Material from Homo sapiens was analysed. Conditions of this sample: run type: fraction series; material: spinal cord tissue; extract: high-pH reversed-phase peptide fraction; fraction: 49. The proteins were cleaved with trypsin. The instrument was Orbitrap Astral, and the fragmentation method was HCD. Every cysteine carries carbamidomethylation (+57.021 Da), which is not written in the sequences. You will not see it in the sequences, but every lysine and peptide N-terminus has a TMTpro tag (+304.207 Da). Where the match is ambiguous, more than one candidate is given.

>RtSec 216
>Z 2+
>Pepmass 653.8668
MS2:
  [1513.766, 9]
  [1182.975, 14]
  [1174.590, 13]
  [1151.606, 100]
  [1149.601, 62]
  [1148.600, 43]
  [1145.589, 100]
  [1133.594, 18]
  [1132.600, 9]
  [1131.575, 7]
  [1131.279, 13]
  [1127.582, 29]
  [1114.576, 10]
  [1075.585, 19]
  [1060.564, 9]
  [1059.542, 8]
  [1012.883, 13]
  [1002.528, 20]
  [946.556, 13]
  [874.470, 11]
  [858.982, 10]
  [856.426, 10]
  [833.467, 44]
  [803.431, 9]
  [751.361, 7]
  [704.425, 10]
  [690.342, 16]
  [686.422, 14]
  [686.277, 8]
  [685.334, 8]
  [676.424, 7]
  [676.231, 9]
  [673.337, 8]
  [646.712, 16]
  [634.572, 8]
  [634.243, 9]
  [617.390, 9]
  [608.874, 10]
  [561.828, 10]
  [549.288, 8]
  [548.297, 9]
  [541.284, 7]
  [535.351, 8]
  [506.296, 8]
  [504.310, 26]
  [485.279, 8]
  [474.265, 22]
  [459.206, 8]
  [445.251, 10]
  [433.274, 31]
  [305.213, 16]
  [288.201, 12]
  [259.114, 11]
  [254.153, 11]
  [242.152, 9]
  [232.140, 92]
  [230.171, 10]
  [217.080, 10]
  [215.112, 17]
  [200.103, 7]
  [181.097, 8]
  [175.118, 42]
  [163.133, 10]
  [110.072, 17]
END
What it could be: {"QALSEIEGR": "firm, 99%"}
Calculated monoisotopic mass: 1305.7213 Da | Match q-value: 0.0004 | From protein: Syntaxin-3 (STX3, Q13277) | Taxon: Homo sapiens
Peak annotations: 175.118 y1 | 215.112 y2-NH3 | 232.140 y2 | 305.213 whole tag | 433.274 b1 | 459.206 SEIE internal | 474.265 y4 | 504.310 b2 | 617.390 b3 | 686.422 b4-H2O | 690.342 y6 | 704.425 b4 | 803.431 y7 | 833.467 b5 | 874.470 y8 | 946.556 b6 | 1075.585 b7 | 1132.600 b8